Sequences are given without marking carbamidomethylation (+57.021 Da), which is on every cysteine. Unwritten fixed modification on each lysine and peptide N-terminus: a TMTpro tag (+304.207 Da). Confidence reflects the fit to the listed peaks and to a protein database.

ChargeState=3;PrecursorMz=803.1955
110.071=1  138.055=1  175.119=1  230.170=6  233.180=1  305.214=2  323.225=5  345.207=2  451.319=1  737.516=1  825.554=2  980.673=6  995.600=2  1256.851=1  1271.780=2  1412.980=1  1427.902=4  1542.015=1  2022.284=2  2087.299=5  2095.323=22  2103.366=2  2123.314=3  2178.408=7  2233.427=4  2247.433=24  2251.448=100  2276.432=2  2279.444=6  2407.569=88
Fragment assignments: 451.319: y1 +K, 980.673: y3 +PK, 1412.980: y4 +K, 1542.015: y5 +E, 737.516: b1 +K, 995.600: b3 +EE, 1427.902: b4 +K, 2407.569: p, 305.214: cleaved tag
Candidate: KEEKPKK
Assignment confidence: 90%
Alternative assignments: none close
Matched intensity: 35%; Bond coverage: 5 of 6; Neutral mass: 2406.565 Da

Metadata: Sample source (organism): Rattus norvegicus. Conditions of this sample: material: hippocampus; time: young adult (8 weeks old at start); tmt mix: ethanol gavage and water gavage rats; fraction: 17. Digestion was done with trypsin. Acquisition instrument: Q Exactive HF.